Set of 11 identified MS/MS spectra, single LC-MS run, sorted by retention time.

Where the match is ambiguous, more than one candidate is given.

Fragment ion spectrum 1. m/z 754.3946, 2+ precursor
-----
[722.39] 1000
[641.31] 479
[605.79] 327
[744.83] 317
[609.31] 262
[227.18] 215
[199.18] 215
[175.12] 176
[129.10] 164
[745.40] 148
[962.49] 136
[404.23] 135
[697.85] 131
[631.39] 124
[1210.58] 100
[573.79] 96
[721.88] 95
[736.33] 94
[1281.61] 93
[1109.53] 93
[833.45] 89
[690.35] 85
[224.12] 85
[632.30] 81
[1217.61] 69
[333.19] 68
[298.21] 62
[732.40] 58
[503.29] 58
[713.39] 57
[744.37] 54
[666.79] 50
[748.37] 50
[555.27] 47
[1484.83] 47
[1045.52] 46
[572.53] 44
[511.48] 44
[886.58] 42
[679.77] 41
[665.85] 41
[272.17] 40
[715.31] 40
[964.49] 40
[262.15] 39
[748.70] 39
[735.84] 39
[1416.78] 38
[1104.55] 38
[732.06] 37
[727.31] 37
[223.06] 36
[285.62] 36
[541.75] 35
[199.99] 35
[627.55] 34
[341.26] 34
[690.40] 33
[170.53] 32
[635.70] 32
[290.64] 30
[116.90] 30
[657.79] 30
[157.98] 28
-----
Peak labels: y1+ = 175.12, y2+ = 262.15, y3+ = 333.19, y4+ = 404.23, y5+ = 503.29, y6+ = 631.39, y8+ = 833.45, y9+ = 962.49, y10+ = 1109.53, y10++ = 555.27, y11+ = 1210.58, y11++ = 605.79, y12+ = 1281.61, y12++ = 641.31, y13++ = 697.85, b2+ = 227.18, b3+ = 298.21, y10-CH4SO+ = 1045.52, y11-CH4SO++ = 573.79, y12-CH4SO+ = 1217.61, y12-CH4SO++ = 609.31, y12-H2O++ = 632.30, y13-CH4SO++ = 665.85, a2+ = 199.18, prec-CH4SO++ = 722.39
Candidates, best first:
* LLATM[+15.9949]ESDKVAASR, almost certain
Modified residues: oxidation on M5
Chemical formula: C62H110N18O23S
Precursor mass error: +2.3 ppm

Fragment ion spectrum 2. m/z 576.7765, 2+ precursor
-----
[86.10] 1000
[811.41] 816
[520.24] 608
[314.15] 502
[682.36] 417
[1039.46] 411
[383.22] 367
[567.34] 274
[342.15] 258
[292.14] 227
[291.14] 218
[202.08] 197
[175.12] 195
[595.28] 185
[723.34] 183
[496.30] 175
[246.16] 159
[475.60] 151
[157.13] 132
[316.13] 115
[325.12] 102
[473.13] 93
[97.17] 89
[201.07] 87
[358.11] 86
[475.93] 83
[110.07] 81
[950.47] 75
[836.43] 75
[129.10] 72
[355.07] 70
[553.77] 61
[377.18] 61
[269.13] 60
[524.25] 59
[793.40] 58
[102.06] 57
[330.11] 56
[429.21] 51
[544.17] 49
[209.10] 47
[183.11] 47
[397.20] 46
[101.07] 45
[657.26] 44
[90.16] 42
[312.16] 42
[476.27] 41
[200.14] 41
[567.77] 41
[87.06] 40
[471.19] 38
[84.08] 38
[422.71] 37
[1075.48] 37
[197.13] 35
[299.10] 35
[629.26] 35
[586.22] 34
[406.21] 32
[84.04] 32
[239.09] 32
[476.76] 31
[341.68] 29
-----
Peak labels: y1+ = 175.12, y2+ = 246.16, y3+ = 383.22, y4+ = 496.30, y5+ = 567.34, y6+ = 682.36, y6++ = 341.68, y7+ = 811.41, y7++ = 406.21, y8+ = 1039.46, y8++ = 520.24, b2+ = 342.15, b3+ = 471.19, b4+ = 586.22, b5+ = 657.26, y7-H2O+ = 793.40, y7-H2O++ = 397.20, a2+ = 314.15, a5+ = 629.26, prec-H2O++ = 567.77, internal HA = 209.10, internal C[+125.0477]E-CO = 330.11, internal C[+125.0477]E = 358.11, internal C[+125.0477]ED = 473.13, internal C[+125.0477]EDA = 544.17, immonium E-H2O = 84.04, immonium L/I = 86.10, immonium E = 102.06, immonium H = 110.07
Candidates, best first:
* LC[+125.0477]EDAIHAR, almost certain
Modified residues: N-ethylmaleimide on C2
Chemical formula: C48H77N15O16S
Precursor mass error: -0.8 ppm
Likely interfering peptide: SNNLQAFSDR (2+, m/z 576.27): b2+ = 202.08, b3+ = 316.13, y3+ = 377.18, b4+ = 429.21, y4+ = 524.25, y5+ = 595.28, y6+ = 723.34, y7+ = 836.43, y8+ = 950.47

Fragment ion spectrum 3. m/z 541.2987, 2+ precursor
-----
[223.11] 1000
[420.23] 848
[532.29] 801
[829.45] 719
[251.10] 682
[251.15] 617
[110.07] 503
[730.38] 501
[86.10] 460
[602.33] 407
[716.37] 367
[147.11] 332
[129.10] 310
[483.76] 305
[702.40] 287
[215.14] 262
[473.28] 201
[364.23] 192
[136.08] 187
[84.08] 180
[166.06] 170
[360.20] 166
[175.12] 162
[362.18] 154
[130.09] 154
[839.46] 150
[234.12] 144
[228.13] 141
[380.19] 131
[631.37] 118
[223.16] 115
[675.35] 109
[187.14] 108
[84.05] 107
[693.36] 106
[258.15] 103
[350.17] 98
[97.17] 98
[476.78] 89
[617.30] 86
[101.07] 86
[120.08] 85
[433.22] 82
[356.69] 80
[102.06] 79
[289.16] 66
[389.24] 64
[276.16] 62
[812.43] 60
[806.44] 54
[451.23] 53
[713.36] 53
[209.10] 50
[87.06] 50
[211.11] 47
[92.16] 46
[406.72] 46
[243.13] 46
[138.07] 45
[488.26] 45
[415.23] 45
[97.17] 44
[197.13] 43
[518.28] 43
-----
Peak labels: y1+ = 147.11, y2+ = 276.16, y3+ = 389.24, y4+ = 518.28, y5+ = 631.37, y6+ = 702.40, y7+ = 839.46, y7++ = 420.23, y8++ = 476.78, b2+ = 243.13, b3+ = 380.19, b4+ = 451.23, b6+ = 693.36, b7+ = 806.44, y1-H2O+ = 129.10, y1-NH3+ = 130.09, y2-H2O+ = 258.15, b3-H2O+ = 362.18, b4-H2O+ = 433.22, b6-H2O+ = 675.35, a1+ = 102.06, a2+ = 215.14, prec-H2O++ = 532.29, immonium E-H2O = 84.05, immonium K-NH3 = 84.08, immonium L/I = 86.10, immonium H = 110.07
Candidates, best first:
* ELHALELEK, almost certain
Modified residues: none
Chemical formula: C48H80N12O16
Precursor mass error: +1.2 ppm
Likely interfering peptide: SYVQELANR (2+, m/z 540.28): y1+ = 175.12, b2+ = 251.10, y2+ = 289.16, b3+ = 350.17, y3+ = 360.20, y4+ = 473.28, y5+ = 602.33, y6+ = 730.38, y7+ = 829.45

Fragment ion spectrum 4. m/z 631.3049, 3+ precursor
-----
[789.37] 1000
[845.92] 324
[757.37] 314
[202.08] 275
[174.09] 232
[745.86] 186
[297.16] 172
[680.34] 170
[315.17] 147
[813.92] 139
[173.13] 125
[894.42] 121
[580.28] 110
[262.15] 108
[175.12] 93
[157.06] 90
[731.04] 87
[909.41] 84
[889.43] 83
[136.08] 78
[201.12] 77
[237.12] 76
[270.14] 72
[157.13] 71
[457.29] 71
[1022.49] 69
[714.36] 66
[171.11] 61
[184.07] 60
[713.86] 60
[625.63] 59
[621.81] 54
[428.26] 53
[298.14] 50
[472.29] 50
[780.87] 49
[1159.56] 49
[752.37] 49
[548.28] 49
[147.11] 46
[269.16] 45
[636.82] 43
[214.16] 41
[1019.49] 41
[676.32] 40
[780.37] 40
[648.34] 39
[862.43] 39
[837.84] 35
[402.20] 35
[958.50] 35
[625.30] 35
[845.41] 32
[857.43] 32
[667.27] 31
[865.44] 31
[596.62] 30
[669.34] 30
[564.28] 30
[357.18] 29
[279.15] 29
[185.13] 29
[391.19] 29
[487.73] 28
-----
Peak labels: y1+ = 175.12, y2+ = 262.15, y3+ = 391.19, y5+ = 667.27, y7+ = 909.41, y8+ = 1022.49, y9+ = 1159.56, y9++ = 580.28, y10++ = 636.82, y11++ = 680.34, y12++ = 745.86, y13++ = 789.37, y14++ = 845.92, y14+++ = 564.28, y15++ = 889.43, b2+ = 202.08, b3+ = 315.17, b4+ = 402.20, y7-CH4SO+ = 845.41, y8-CH4SO+ = 958.50, y9-CH4SO++ = 548.28, y11-CH4SO++ = 648.34, y12-CH4SO++ = 713.86, y13-CH4SO++ = 757.37, y13-H2O++ = 780.37, y13-NH3++ = 780.87, y14-CH4SO++ = 813.92, y15-CH4SO++ = 857.43, b2-H2O+ = 184.07, b3-H2O+ = 297.16, b3-NH3+ = 298.14, a2+ = 174.09, prec-H2O+++ = 625.30, prec-NH3+++ = 625.63, internal SI-CO = 173.13, internal SI = 201.12
Candidates, best first:
* NSISMSIHLNKM[+15.9949]EESR, almost certain
Modified residues: oxidation on M12
Chemical formula: C76H130N24O28S2
Precursor mass error: +0.0 ppm

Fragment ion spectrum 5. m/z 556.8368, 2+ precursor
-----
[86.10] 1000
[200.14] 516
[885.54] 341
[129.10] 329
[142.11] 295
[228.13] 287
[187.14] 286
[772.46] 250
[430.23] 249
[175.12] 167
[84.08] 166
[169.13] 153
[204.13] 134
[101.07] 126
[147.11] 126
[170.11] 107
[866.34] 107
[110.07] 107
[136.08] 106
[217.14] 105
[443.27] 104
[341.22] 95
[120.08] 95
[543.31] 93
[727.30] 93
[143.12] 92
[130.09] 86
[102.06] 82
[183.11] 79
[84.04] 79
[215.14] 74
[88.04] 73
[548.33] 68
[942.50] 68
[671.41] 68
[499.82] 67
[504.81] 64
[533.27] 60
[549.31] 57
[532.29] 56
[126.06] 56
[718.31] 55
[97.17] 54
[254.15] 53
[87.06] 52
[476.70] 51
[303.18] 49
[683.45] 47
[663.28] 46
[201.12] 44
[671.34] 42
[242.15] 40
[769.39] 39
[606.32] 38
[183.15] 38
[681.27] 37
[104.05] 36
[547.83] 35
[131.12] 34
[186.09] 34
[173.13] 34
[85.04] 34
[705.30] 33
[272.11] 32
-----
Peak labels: y1+ = 147.11, y2+ = 204.13, y4+ = 430.23, y5+ = 543.31, y6+ = 671.41, y7+ = 772.46, y8+ = 885.54, y8++ = 443.27, y9++ = 499.82, b2+ = 228.13, b3+ = 341.22, b6+ = 683.45, y1-H2O+ = 129.10, y1-NH3+ = 130.09, a1+ = 87.06, a2+ = 200.14, prec-H2O++ = 547.83, prec-NH3++ = 548.33, internal LT-CO = 187.14, internal LT = 215.14, immonium E-H2O = 84.04, immonium K-NH3 = 84.08, immonium L/I = 86.10, immonium E = 102.06
Candidates, best first:
* NLLTKLPEGK, almost certain
Modified residues: none
Chemical formula: C50H89N13O15
Precursor mass error: -1.0 ppm

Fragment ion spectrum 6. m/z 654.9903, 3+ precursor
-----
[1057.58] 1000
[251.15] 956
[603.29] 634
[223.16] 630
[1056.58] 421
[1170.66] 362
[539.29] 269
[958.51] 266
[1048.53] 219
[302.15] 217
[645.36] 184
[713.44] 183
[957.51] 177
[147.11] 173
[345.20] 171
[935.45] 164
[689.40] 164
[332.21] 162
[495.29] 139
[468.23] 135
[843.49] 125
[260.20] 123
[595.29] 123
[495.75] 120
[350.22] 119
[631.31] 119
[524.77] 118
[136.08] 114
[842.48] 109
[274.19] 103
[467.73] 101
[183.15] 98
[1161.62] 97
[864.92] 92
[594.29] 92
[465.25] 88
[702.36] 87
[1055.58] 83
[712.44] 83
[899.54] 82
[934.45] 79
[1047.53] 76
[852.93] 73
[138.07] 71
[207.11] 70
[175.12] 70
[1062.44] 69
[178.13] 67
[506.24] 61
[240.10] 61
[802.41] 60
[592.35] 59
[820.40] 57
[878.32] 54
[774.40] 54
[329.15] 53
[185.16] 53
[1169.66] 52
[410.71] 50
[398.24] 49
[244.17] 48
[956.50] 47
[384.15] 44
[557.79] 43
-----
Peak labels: y1+ = 175.12, y4+ = 506.24, b6+ = 603.29, b6++ = 302.15, b7+ = 702.36, b9++ = 465.25, b11++ = 557.79, b12++ = 631.31, y5-CH4SO+ = 539.29
Candidates, best first:
* GVDPPHVLNANM[+15.9949]VPPSM[+15.9949]R, highly likely
Modified residues: oxidation on M12 and oxidation on M17
Chemical formula: C83H135N25O26S2
Precursor mass error: +2.0 ppm

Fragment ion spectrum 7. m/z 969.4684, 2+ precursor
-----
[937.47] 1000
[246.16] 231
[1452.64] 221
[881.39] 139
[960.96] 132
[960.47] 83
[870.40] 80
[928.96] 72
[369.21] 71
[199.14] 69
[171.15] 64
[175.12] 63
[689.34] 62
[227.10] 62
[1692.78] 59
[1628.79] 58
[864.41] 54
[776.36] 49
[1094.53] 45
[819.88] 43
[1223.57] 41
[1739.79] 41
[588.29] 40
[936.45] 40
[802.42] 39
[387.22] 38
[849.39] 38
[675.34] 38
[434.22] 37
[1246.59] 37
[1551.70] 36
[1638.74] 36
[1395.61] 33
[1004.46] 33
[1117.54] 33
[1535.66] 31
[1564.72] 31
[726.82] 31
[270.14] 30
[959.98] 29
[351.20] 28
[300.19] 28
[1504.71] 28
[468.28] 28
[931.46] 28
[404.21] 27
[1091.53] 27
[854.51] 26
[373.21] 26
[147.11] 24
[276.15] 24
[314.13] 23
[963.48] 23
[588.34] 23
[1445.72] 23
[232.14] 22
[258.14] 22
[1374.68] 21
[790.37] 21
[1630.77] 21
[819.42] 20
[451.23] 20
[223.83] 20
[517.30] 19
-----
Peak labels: y1+ = 175.12, y2+ = 246.16, y12+ = 1504.71, b3+ = 434.22, b7+ = 936.45, b13+ = 1692.78, b13-CH4SO+ = 1628.79, prec-CH4SO++ = 937.47, prec-H2O++ = 960.47, prec-NH3++ = 960.96
Candidates, best first:
* NYRPLYEIPHM[+15.9949]FDAR, highly likely
Modified residues: oxidation on M11
Chemical formula: C88H128N24O24S
Precursor mass error: -1.6 ppm

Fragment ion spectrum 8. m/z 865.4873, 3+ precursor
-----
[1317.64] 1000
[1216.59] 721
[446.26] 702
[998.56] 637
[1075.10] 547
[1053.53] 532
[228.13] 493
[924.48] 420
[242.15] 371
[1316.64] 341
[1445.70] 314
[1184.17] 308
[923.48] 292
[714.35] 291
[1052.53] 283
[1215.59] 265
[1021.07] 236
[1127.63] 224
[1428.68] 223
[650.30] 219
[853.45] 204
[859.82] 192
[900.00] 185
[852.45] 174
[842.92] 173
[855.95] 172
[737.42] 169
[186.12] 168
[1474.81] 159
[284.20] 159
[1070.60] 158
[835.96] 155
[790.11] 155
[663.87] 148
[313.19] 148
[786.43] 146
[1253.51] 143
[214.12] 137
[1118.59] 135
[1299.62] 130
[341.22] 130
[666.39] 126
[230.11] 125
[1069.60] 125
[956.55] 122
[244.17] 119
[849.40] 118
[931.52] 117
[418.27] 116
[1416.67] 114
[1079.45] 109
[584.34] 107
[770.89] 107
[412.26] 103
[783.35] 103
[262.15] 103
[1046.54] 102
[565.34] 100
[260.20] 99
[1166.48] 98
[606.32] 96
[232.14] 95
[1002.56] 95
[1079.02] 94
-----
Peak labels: y4+ = 446.26, y8+ = 931.52, y9+ = 1002.56, y12++ = 663.87, y15++ = 786.43, y16++ = 835.96, y17++ = 900.00, y18++ = 956.55, y19++ = 1021.07, y20++ = 1070.60, y21++ = 1127.63, y22++ = 1184.17, b2+ = 228.13, b3+ = 341.22, b20++ = 1075.10, prec-NH3+++ = 859.82
Candidates, best first:
* VQLNVELKVTGSPNLATLRDPTTK, almost certain
Modified residues: none
Chemical formula: C113H196N32O37
Precursor mass error: -1.5 ppm

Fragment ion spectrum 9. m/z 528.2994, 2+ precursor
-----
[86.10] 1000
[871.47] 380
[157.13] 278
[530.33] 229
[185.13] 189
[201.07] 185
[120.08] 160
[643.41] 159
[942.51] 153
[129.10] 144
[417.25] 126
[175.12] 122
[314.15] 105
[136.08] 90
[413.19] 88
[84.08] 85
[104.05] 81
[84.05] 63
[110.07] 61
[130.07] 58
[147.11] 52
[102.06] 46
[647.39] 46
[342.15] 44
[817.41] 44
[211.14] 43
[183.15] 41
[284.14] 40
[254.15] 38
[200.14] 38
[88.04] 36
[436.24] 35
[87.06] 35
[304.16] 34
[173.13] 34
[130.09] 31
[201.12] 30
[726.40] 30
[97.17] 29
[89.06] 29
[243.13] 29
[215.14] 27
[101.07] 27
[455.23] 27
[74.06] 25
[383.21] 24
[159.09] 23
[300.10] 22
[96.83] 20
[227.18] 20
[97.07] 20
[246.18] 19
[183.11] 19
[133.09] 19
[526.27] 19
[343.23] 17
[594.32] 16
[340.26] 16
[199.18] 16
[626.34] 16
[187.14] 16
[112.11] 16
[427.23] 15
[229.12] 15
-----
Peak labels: y1+ = 175.12, y2+ = 304.16, y3+ = 417.25, y4+ = 530.33, y5+ = 643.41, y6+ = 871.47, y6++ = 436.24, y7+ = 942.51, b2+ = 185.13, b3+ = 413.19, b4+ = 526.27, y6-H2O++ = 427.23, a2+ = 157.13, internal LL-CO = 199.18, internal LE-CO = 215.14, internal LL = 227.18, internal LE = 243.13, internal AC[+125.0477] = 300.10, internal C[+125.0477]L-CO = 314.15, internal LLL = 340.26, internal C[+125.0477]L = 342.15, internal C[+125.0477]LL = 455.23, immonium E-H2O = 84.05, immonium L/I = 86.10, immonium E = 102.06
Candidates, best first:
* LAC[+125.0477]LLLER, almost certain
Modified residues: N-ethylmaleimide on C3
Chemical formula: C47H82N12O13S
Precursor mass error: -0.2 ppm

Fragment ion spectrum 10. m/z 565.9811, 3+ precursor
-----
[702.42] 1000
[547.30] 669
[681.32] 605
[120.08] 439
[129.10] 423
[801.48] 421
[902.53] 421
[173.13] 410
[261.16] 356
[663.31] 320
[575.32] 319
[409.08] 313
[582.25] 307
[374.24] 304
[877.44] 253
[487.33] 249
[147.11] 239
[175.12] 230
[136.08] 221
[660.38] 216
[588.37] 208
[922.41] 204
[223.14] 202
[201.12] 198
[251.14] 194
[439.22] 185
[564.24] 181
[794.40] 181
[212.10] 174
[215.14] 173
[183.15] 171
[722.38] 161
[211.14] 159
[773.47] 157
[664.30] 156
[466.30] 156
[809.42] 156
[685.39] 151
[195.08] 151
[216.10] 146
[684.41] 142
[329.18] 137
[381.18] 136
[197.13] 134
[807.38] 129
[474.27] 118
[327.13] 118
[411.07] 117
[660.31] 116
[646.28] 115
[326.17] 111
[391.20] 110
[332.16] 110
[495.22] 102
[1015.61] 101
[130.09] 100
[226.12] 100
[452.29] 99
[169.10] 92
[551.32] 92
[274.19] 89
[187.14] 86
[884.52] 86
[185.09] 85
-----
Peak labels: y1+ = 147.11, y2+ = 261.16, y3+ = 374.24, y4+ = 487.33, y5+ = 588.37, y6+ = 702.42, y7+ = 801.48, y8+ = 902.53, y9+ = 1015.61, b2+ = 212.10, b3+ = 327.13, b5+ = 495.22, b6+ = 582.25, b7+ = 681.32, b8+ = 794.40, y1-H2O+ = 129.10, y1-NH3+ = 130.09, y6-H2O+ = 684.41, y6-NH3+ = 685.39, y8-H2O+ = 884.52, b2-NH3+ = 195.08, b6-H2O+ = 564.24, b7-H2O+ = 663.31, b7-NH3+ = 664.30, b9-H2O+ = 877.44, internal PA = 169.10, internal TV-CO = 173.13, internal LT-CO = 187.14, internal LT-H2O = 197.13, internal TV = 201.12, internal LT = 215.14, internal NT = 216.10, internal NTL = 329.18, internal PDPA = 381.18
Candidates, best first:
* NPDPASVLTVNTLLNK, almost certain
Modified residues: none
Chemical formula: C74H126N20O25
Precursor mass error: +0.7 ppm

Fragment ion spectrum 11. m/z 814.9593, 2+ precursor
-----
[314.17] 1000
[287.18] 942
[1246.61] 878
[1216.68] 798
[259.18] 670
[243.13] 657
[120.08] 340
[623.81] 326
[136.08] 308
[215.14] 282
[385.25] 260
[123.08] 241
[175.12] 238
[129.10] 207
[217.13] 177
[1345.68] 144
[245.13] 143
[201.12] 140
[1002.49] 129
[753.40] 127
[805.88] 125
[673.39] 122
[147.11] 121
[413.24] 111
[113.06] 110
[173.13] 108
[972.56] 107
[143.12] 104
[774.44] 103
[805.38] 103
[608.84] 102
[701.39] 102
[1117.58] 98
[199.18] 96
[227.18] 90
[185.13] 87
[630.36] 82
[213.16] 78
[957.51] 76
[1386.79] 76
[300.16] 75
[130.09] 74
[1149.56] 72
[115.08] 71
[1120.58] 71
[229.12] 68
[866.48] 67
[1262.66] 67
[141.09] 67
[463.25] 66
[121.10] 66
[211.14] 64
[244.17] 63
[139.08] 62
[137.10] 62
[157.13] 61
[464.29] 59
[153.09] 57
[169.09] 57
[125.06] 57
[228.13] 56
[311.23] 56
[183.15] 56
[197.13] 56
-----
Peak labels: y1+ = 147.11, y4+ = 464.29, y8+ = 972.56, y10+ = 1216.68, y10++ = 608.84, y12+ = 1386.79, b2+ = 243.13, b3+ = 314.17, b4+ = 413.24, y1-H2O+ = 129.10, y1-NH3+ = 130.09, a2+ = 215.14, a4+ = 385.25, internal EAV = 300.16, internal PFFFTL = 753.40, immonium F = 120.08
Candidates, best first:
* LEAVPFFFTLIFGK, highly likely
Modified residues: none
Chemical formula: C84H121N15O18
Precursor mass error: +1.6 ppm

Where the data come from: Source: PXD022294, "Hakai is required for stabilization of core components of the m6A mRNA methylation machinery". This sample is of Drosophila melanogaster origin. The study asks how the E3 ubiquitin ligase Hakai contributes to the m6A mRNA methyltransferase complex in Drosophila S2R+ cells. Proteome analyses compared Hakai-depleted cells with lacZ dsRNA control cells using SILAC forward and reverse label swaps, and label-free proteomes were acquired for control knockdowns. Enzyme: trypsin. Spectra were acquired by HCD fragmentation; the instrument was Q Exactive Plus.